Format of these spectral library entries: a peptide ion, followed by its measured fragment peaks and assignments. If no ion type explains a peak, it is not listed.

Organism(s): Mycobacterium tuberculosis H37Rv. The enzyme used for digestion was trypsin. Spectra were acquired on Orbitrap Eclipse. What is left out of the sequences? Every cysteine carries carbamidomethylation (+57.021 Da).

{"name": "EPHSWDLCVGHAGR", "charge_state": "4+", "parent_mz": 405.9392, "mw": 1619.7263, "peakList": [[110.071, 100.0, "H immonium"], [133.043, 7.9, "C(cam) immonium"], [158.092, 9.4, "y1-NH3"], [159.091, 8.6, "W immonium"], [175.119, 40.6, "y1"], [220.622, 17.2, "y4 2+"], [232.139, 7.5, "y2"], [249.133, 18.4, "y5 2+"], [298.668, 14.8, "y6 2+"], [303.178, 28.2, "y3"], [346.153, 15.7, "b3-H2O"], [370.173, 9.7, "y7-NH3 2+"], [378.684, 15.3, "y7 2+"], [433.186, 14.1, "b4-H2O"], [440.235, 8.4, "y4"], [497.260, 69.2, "y5"], [596.329, 21.9, "y6"], [734.293, 19.7, "b6-H2O"], [756.361, 14.0, "y7"]]}
Conf.: 99%

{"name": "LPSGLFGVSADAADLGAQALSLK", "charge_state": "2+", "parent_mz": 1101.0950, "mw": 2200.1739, "peakList": [[183.149, 22.9, "a2"], [286.139, 28.0, "int(DLG)"], [327.203, 65.2, "a4"], [347.228, 43.7, "y3"], [355.199, 84.6, "b4"], [440.287, 74.3, "a5"], [460.306, 22.7, "y4"], [468.281, 33.6, "b5"], [502.265, 41.2, "int(PSGLF)"], [531.357, 34.7, "y5"], [615.354, 37.1, "b6"], [672.383, 22.1, "b7"], [771.441, 65.4, "b8"], [787.473, 40.7, "y8"], [900.552, 41.8, "y9"], [1015.577, 30.0, "y10"], [1086.605, 42.5, "y11"], [1157.653, 51.6, "y12"], [1272.668, 31.2, "y13"], [1301.617, 46.5, "b14"], [1343.707, 33.8, "y14"], [1430.749, 100.0, "y15"], [1586.830, 30.4, "y17"]]}
Conf.: 99%

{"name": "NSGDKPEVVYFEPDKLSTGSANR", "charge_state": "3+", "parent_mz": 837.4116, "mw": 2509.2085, "peakList": [[120.081, 23.3, "F immonium"], [136.076, 33.7, "Y immonium"], [174.087, 5.8, "a2"], [175.119, 12.5, "y1"], [202.083, 13.0, "b2"], [209.093, 6.5, "int(PE-H2O)"], [213.086, 10.7, "int(PD)"], [227.103, 15.0, "int(PE)"], [244.130, 10.9, "int(DK)"], [283.144, 15.0, "int(YF-CO)"], [311.140, 7.0, "int(YF)"], [326.172, 33.1, "int(PEV)"], [341.183, 25.4, "int(DKP)"], [357.105, 6.0, "b4-NH3"], [374.133, 16.2, "b4"], [425.241, 17.2, "int(PEVV)"], [454.268, 17.6, "int(KPEV)"], [467.261, 12.5, "y9 2+"], [504.254, 19.3, "y5"], [564.293, 6.0, "y11-H2O 2+"], [573.302, 43.9, "y11 2+"], [605.305, 26.1, "y6"], [628.819, 8.6, "y12-H2O 2+"], [692.334, 83.0, "y7"], [792.893, 11.5, "y14 2+"], [805.424, 66.3, "y8"], [827.387, 22.0, "b8"], [831.401, 6.8, "parent-H2O 3+"], [831.742, 14.2, "parent-NH3 3+"], [842.428, 10.2, "y15 2+"], [909.439, 8.3, "b9-NH3"], [926.457, 35.9, "b9"], [933.512, 26.6, "y9"], [996.507, 6.3, "y18-NH3 2+"], [1005.006, 36.3, "y18 2+"], [1005.505, 51.7, "y18 2+ isotope"], [1048.533, 8.9, "y10"], [1089.521, 18.7, "b10"], [1145.594, 100.0, "y11"], [1236.585, 7.4, "b11"], [1274.632, 22.8, "y12"], [1365.635, 11.4, "b12"], [1421.704, 12.9, "y13"]]}
Conf.: 99%

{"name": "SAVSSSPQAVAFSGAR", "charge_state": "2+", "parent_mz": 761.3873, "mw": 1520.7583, "peakList": [[120.081, 2.1, "F immonium"], [131.081, 7.3, "a2"], [159.076, 9.7, "b2"], [159.115, 1.8, "int(VS-CO)"], [175.118, 6.0, "y1"], [187.108, 5.9, "int(VS)"], [198.123, 2.7, "int(PQ-CO)"], [226.118, 5.9, "int(PQ)"], [246.156, 3.4, "y2"], [258.145, 9.4, "b3"], [297.156, 4.0, "int(PQA)"], [327.170, 4.0, "b4-H2O"], [345.176, 5.5, "b4"], [390.210, 4.5, "y4"], [414.196, 2.2, "b5-H2O"], [467.260, 2.5, "int(PQAVA)"], [493.756, 2.3, "y10-NH3 2+"], [501.233, 3.1, "b6-H2O"], [502.271, 18.0, "y10 2+"], [537.279, 11.3, "y5"], [608.316, 23.7, "y6"], [707.385, 15.5, "y7"], [778.423, 19.4, "y8"], [906.481, 7.0, "y9"], [986.509, 4.7, "y10-NH3"], [1003.533, 100.0, "y10"], [1090.565, 25.3, "y11"], [1159.577, 2.3, "y12-H2O"], [1177.598, 23.1, "y12"], [1264.629, 27.4, "y13"]]}
Conf.: 99%